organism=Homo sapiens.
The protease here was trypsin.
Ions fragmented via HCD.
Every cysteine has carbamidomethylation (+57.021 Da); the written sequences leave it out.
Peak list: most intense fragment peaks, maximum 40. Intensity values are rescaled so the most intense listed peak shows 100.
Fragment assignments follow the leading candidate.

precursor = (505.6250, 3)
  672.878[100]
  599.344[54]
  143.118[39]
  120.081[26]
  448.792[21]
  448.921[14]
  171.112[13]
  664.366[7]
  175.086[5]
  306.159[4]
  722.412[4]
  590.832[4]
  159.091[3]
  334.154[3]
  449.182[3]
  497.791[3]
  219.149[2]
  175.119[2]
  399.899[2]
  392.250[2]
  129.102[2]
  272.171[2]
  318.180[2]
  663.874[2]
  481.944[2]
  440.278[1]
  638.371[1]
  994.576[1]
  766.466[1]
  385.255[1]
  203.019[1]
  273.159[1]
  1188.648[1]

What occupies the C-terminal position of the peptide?
Arginine (R).

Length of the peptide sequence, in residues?
12 residues in total.

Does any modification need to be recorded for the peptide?
Modifications to report: none.

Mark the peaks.
y1 (175.119), y2 (272.171), y3 (385.255), y6++ (392.250), y7++ (448.792), y9++ (599.344), y9+++ (399.899), y10++ (672.878), y10+++ (448.921), y11++ (722.412), y11+++ (481.944), b2 (171.112), b3 (318.180), y5-NH3 (638.371), y6-NH3 (766.466), y7-NH3++ (440.278), y8-NH3 (994.576), y8-NH3++ (497.791), y9-NH3++ (590.832), y10-H2O++ (663.874), y10-NH3++ (664.366), a2 (143.118), internal FW-CO (306.159), internal FW (334.154), internal FWD (449.182), F immonium (120.081), W immonium (159.091)

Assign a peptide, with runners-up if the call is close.
AVFWDIKNRLPR (99%)